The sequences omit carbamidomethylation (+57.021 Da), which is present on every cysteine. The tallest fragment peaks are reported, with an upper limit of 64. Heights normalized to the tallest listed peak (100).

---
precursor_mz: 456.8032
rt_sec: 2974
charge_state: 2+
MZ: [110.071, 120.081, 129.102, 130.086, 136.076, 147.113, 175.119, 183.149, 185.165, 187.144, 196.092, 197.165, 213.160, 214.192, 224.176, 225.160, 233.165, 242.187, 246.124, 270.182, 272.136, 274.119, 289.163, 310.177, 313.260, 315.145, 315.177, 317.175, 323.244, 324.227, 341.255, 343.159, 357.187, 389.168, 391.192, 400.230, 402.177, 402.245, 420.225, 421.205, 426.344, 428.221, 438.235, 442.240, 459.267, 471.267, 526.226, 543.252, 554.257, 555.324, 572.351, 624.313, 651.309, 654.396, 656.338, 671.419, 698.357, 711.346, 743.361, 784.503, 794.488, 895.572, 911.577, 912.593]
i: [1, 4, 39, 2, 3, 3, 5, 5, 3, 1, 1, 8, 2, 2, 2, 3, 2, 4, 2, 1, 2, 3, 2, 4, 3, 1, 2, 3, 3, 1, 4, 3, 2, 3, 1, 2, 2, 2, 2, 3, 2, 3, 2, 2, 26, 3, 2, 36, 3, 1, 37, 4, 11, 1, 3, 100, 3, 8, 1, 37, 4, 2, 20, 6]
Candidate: KIVIGLGGR
P(correct): 0.99
Mods: none; Chemical formula: C41H77N13O10; Precursor error: +0.2 ppm; Observed mass: 911.592 Da
Annotation: 671.419 y7, 572.351 y6, 784.503 y8, 459.267 y5, 912.593 p, 175.119 y1, 341.255 b3, 242.187 b2, 185.165 internal-IV-CO, 323.244 b3-H2O, 313.260 a3, 225.160 b2-NH3, 442.240 y5-NH3, 289.163 y3, 224.176 b2-H2O, 214.192 a2, 402.245 y4, 272.136 y3-NH3, 213.160 internal-IV, 324.227 b3-NH3, 654.396 y7-NH3, 270.182 internal-VIG, 555.324 y6-NH3

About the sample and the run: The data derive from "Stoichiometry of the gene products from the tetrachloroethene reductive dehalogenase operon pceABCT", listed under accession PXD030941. Cleaved with trypsin. Spectra were acquired on Orbitrap Exploris 480.